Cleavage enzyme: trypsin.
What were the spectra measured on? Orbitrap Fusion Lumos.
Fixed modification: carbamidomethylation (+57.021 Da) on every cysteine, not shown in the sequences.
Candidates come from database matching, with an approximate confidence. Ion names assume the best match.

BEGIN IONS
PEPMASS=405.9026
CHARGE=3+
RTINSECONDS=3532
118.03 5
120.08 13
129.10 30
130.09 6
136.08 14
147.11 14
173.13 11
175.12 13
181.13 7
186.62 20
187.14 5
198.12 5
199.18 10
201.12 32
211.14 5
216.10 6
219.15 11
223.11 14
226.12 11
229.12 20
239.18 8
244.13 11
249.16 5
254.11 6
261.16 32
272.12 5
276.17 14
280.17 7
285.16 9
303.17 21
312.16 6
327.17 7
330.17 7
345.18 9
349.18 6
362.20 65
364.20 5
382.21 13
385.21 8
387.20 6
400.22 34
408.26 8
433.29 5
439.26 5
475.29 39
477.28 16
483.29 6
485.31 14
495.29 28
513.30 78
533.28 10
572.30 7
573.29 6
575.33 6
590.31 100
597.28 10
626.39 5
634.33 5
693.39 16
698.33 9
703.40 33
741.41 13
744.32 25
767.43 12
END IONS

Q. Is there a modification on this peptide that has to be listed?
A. No, none to report.

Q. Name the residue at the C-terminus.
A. Lysine [K].

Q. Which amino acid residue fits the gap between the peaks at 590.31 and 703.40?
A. The residue matching the gap of 113.09 is leucine or isoleucine (L/I), residue mass 113.08.

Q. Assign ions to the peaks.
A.
mz,ion
147.11,y1 +K
261.16,y2 +N
362.20,y3 +T
475.29,y4 +I
590.31,y5 +D
703.40,y6 +L
303.17,b3 +KSS
400.22,b4 +P
513.30,b5 +L
626.39,b6 +L
741.41,b7 +D
129.10,y1-H2O
130.09,y1-NH3
244.13,y2-NH3
345.18,y3-NH3
572.30,y5-H2O
573.29,y5-NH3
198.12,b2-H2O
285.16,b3-H2O
382.21,b4-H2O
495.29,b5-H2O
485.31,a5
201.12,int LD-CO
211.14,int PL
216.10,int TN
229.12,int LD
254.11,int SSP-H2O
272.12,int SSP
312.16,int DIT-H2O
330.17,int DIT
385.21,int SSPL
439.26,int PLLD

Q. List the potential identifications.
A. KSSPLLDITNK
Conf.: 99%
Competing matches: none

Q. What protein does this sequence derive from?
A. Shugoshin (SGO1, Q08490), residues 485 to 495.

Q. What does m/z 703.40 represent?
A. The peak at m/z 703.40 is y6: the last 6 residues (LDITNK), charge 1+.